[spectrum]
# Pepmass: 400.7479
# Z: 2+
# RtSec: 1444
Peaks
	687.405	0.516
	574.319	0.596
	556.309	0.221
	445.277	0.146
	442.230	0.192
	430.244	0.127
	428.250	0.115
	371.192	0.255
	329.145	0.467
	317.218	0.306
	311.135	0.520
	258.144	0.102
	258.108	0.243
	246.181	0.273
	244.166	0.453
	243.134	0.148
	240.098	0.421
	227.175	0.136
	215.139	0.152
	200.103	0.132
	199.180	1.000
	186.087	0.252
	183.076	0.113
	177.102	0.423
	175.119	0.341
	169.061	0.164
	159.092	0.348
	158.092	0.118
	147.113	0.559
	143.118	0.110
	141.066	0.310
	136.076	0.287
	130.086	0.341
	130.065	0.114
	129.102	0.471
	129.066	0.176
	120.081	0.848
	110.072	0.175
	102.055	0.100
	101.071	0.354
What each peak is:
* 147.11 = y1+ +K
* 246.18 = y2+ +V
* 317.22 = y3+ +A
* 445.28 = y4+ +Q
* 574.32 = y5+ +E
* 687.41 = y6+ +I
* 227.18 = b2+ +II
* 129.10 = y1-H2O+
* 130.09 = y1-NH3+
* 428.25 = y4-NH3+
* 556.31 = y5-H2O+
* 199.18 = a2+
* 311.14 = int. EQA-H2O
* 329.15 = int. EQA
* 371.19 = int. IEQ
* 442.23 = int. IEQA
* 101.07 = imm(Q)
* 102.06 = imm(E)
Match: IIEQAVK, probability 99%
Elemental formula: C36H65N9O11; Theoretical neutral mass: 799.4804 Da; From protein: Large ribosomal subunit protein uL13 (rplM, Q31L33); Residues: 101-107; Protein's organism: Synechococcus elongatus

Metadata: Origin (species): Synechococcus elongatus PCC 7942 = FACHB-805. The study examines how thylakoid membranes and photosynthetic complexes are formed in the cyanobacterium Synechococcus elongatus PCC 7942. Thylakoid biogenesis was modulated by light: cultures were grown 14 days under growth light or high light, then the high-light culture was moved to low light for 5 days. Thylakoid membrane proteomes were compared across these stages by label-free quantification. The sample: strain: PCC 7942; material: isolated thylakoid membranes; genotype: wild type; medium: BG11; treatment: growth light (40 µmol photons m-2 s-1); time: 14 days. Proteins were subjected to digestion with trypsin. MS used: Q Exactive.